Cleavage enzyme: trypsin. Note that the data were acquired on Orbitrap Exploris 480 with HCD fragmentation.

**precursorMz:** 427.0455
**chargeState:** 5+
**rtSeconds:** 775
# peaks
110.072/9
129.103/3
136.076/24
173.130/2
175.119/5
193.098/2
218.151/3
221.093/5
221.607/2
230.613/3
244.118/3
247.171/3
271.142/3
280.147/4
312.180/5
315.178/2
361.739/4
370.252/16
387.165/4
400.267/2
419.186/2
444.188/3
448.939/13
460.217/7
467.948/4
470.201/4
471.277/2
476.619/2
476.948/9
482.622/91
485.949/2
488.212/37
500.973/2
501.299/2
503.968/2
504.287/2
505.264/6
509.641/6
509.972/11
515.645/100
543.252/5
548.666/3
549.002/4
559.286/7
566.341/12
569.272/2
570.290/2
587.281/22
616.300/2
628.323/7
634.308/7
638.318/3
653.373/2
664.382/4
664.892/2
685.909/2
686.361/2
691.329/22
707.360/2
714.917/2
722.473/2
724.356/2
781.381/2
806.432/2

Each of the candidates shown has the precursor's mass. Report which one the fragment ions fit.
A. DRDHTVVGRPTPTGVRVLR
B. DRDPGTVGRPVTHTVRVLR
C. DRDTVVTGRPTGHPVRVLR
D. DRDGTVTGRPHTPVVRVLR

C, i.e. DRDTVVTGRPTGHPVRVLR. b and y ions matched in the spectrum: 2 for A, 2 for B, 12 for C and 3 for D.

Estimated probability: 99%
Ions assigned:
| m/z | ion |
|---|---|
| 110.07 | immonium H |
| 175.12 | y1+ |
| 247.17 | y6+++ |
| 315.18 | TGR internal |
| 361.74 | y6-NH3++ |
| 370.25 | y6++ |
| 387.17 | b3+ |
| 448.94 | y12+++ |
| 460.22 | a4+ |
| 470.20 | b4-H2O+ |
| 482.62 | y13+++ |
| 488.21 | b4+ |
| 515.65 | y14+++ |
| 548.67 | y15+++ |
| 549.00 | y15+++ M+1 |
| 559.29 | a5+ |
| 566.34 | y10++ |
| 569.27 | b5-H2O+ |
| 587.28 | b5+ |
| 628.32 | b12++ |
| 714.92 | y13-NH3++ |
| 722.47 | y6-NH3+ |